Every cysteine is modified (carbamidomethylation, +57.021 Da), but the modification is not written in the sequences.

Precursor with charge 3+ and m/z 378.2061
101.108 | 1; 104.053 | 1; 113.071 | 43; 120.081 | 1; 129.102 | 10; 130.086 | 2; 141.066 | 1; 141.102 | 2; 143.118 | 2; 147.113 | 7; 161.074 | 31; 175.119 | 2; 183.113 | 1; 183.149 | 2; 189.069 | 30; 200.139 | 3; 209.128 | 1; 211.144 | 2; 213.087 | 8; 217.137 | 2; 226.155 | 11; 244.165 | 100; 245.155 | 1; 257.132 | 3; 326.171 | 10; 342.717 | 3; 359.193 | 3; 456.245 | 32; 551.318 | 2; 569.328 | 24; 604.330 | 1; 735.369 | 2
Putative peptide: NLAVMDDKVK
Estimated confidence: good, 90%
Close rivals: n/a
Elemental formula: C48H85N13O16S
Calculated mass: 1131.5958 Da
Mass error: +0.6 ppm
Matched intensity: 8%
From protein: Spectrin alpha chain, erythrocytic 1 (Spta1, P08032)
Taxon: Mus musculus
Measured neutral mass: 1131.596 Da
Identified fragments:
101.108  imm K
104.053  imm M
129.102  y(1)-H2O
130.086  y(1)-NH3
147.113  y(1)
200.139  a(2)
245.155  y(4)++
604.330  y(5)
735.369  y(6)

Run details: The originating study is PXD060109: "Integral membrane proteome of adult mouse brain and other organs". Derived from Mus musculus. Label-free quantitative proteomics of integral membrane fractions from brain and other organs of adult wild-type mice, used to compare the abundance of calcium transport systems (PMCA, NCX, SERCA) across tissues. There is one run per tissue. Digestion protease: trypsin.